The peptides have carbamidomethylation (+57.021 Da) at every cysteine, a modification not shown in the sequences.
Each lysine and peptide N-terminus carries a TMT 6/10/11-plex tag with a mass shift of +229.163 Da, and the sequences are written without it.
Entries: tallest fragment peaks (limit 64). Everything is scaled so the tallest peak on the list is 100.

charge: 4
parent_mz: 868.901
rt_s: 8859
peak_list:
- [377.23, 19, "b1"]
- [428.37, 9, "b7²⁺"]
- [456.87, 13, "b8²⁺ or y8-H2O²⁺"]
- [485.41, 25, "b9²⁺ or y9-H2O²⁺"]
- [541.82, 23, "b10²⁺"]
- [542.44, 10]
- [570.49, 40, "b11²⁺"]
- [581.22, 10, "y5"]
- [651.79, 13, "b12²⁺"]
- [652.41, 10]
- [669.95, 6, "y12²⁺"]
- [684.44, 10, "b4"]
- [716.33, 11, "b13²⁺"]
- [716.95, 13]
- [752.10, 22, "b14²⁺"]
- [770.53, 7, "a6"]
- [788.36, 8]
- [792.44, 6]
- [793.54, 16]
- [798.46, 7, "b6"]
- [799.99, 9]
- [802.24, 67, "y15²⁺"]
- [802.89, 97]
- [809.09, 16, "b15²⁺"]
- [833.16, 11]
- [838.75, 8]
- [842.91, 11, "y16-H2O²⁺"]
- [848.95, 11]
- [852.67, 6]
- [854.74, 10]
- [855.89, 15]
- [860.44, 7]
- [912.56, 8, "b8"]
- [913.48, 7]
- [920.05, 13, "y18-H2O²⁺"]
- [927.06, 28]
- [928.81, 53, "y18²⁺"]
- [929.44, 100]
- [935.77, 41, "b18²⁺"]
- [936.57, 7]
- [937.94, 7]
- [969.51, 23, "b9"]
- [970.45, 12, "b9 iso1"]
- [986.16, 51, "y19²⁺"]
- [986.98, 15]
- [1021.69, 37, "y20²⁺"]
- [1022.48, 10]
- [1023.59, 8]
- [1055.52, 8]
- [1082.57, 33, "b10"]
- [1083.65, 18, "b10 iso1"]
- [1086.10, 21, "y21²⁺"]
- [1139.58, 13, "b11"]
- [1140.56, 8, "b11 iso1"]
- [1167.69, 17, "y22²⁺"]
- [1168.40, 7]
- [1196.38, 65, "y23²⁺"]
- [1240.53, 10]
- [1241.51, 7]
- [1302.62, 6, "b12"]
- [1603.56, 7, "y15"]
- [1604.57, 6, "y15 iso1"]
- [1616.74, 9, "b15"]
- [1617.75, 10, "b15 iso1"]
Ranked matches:
1. FPPLGGGGGIGYEANPGVPPATM[Dioxidation]SGSMMGSDM[Oxidation]R (toss-up)
2. FPPLGGGGGIGYEANPGVPPATM[Dioxidation]SGSMM[Oxidation]GSDMR (long shot)
3. FPPLGGGGGIGYEANPGVPPATM[Dioxidation]SGSM[Oxidation]MGSDMR (long shot)
The peaks do not settle the modification site.

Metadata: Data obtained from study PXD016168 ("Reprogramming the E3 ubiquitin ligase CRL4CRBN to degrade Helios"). Species: Homo sapiens. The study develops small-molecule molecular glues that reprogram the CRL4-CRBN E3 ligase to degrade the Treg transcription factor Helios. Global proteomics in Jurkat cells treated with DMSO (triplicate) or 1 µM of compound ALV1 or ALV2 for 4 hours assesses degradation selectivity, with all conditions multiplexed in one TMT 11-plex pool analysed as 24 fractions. Conditions of this sample: run type: fraction series; strain: Jurkat; material: cells; health: T-cell acute lymphoblastic leukemia cell line; time: 4 hours; tmt channels: vehicle (DMSO) x3, ALV1 1 µM, ALV2 1 µM; fraction: 4. Enzymatic digestion was performed using trypsin. Spectra from Orbitrap Fusion Lumos, fragmentation method CID. Expect fragment mass errors of up to 0.5 m/z.